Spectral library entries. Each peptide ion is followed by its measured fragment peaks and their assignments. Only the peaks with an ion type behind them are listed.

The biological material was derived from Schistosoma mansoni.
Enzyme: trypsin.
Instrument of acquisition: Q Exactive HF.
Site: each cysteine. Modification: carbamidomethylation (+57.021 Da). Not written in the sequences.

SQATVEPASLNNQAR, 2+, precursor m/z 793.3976
175.119 172 y1
216.098 190 b2
287.133 52 b3
370.171 55 b4-H2O
388.185 39 b4
802.418 60 y7
970.506 999 y9
1099.550 233 y10
1299.667 110 y12
Assignment confidence: 99%

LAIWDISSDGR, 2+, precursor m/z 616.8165
86.097 999 Imm-L/I
157.133 139 a2
159.091 141 Imm-W
175.119 100 y1
185.128 135 b2
232.140 183 y2
302.113 49 WD internal
521.232 44 y5
634.315 87 y6
749.341 312 y7
935.420 381 y8
Assignment confidence: 99%

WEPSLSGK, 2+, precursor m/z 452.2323
84.045 64 Imm-E-H2O
84.081 159 Imm-K-NH3
86.097 999 Imm-L/I
102.055 73 Imm-E
130.086 62 y1-NH3
147.112 117 y1
288.134 86 a2
291.165 129 y3
491.282 83 y5
588.333 569 y6
699.364 89 y7-H2O
Assignment confidence: 99%

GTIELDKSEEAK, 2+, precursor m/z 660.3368
102.055 97 Imm-E
129.102 315 y1-H2O
131.081 126 a2
147.113 249 y1
159.076 107 b2
187.144 91 TI-CO internal
215.138 152 TI internal
218.149 244 y2
243.134 160 IE internal
254.149 475 b3-H2O
272.160 95 b3
329.181 92 y3-H2O
347.193 88 y3
401.203 122 b4
563.265 394 y5
691.359 712 y6
806.387 679 y7
919.472 884 y8
973.487 93 b9
1030.508 230 y9-H2O
1048.512 999 y9
1161.596 175 y10
Assignment confidence: 99%

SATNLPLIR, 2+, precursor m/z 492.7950
70.065 113 Imm-P
74.061 83 Imm-T
86.097 257 Imm-L/I
87.055 49 Imm-N
131.081 162 a2
159.076 117 b2
175.118 151 y1
183.149 21 LP-CO internal
198.087 19 TN-H2O internal
211.144 23 LP internal
216.097 120 TN internal
242.113 22 b3-H2O
260.124 26 b3
271.176 23 y2-NH3
356.156 25 b4-H2O
401.288 50 y3
481.312 84 y4-NH3
498.339 999 y4
611.422 228 y5
708.440 27 y6-NH3
725.465 258 y6
826.513 243 y7
Assignment confidence: 99%